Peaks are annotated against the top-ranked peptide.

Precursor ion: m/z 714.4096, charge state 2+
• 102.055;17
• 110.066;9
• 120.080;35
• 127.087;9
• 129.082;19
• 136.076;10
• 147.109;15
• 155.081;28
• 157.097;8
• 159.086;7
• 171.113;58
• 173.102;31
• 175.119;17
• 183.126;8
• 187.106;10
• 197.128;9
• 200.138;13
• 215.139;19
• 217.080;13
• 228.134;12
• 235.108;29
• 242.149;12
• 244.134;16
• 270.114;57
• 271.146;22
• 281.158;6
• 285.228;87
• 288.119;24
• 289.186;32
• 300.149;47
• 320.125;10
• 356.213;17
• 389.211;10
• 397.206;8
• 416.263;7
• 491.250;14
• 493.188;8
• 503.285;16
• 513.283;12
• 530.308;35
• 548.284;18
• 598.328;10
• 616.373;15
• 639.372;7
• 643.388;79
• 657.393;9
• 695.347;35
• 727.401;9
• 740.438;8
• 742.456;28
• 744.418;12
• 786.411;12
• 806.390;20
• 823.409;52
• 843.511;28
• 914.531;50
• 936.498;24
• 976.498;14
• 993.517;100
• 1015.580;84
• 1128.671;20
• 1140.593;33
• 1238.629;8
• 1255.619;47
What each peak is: 503.285 [y4+], 616.373 [y5+ +L], 744.418 [y6+ +Q], 914.531 [y8+ +GL], 1015.580 [y9+ +T], 1128.671 [y10+ +I], 171.113 [b2+ +GI], 727.401 [y6-NH3+], 102.055 [imm(E)]
Possible peptides:
- GIEITGLQLNLEK, near certain
Formula: C63H110N16O21
Error: +1.1 ppm
Bonds covered: 7 of 12
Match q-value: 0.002
Observed mass: 1426.805 Da

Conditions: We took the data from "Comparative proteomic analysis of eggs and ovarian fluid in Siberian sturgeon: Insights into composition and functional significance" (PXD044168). Source organism: Acipenser baerii. enzyme=trypsin. For these measurements the instrument was Orbitrap Exploris 480.